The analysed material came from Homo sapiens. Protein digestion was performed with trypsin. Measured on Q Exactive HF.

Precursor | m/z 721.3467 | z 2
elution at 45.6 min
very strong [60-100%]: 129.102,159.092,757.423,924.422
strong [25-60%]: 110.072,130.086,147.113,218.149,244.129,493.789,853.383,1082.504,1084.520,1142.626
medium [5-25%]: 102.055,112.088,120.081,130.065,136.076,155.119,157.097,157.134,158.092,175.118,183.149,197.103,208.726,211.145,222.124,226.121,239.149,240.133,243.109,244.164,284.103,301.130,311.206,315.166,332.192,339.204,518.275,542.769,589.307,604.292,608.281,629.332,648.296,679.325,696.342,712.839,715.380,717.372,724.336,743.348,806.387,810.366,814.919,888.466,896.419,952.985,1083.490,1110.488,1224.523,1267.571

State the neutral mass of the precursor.
With 1.00728 as the proton mass, (m/z − 1.00728) × 2 = 1440.679 Da.

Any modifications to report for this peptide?
No, nothing to report.

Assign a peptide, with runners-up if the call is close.
GREFSFEAWNAK
P(correct): 99%
Other candidates: nothing close

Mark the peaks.
102.055 is imm(E); 112.088 is imm(R-NH3); 120.081 is imm(F); 129.102 is y1-H2O; 130.086 is y1-NH3; 147.113 is y1; 159.092 is imm(W); 197.103 is b2-NH3; 218.149 is y2; 315.166 is y3-NH3; 332.192 is y3; 518.275 is y4; 589.307 is y5; 648.296 is b11^2+; 696.342 is a6; 712.839 is p-NH3^2+; 724.336 is b6; 853.383 is b7; 896.419 is a8; 924.422 is b8; 1082.504 is y9-NH3; 1110.488 is b9; 1224.523 is b10

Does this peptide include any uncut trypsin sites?
1, after R2.

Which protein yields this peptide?
General transcription factor II-I (GTF2I, P78347), residues 718 to 729.

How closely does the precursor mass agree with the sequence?
m/z (calc) = 721.3466; error = +0.2 ppm.

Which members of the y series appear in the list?
y1, y2, y3, y4 and y5.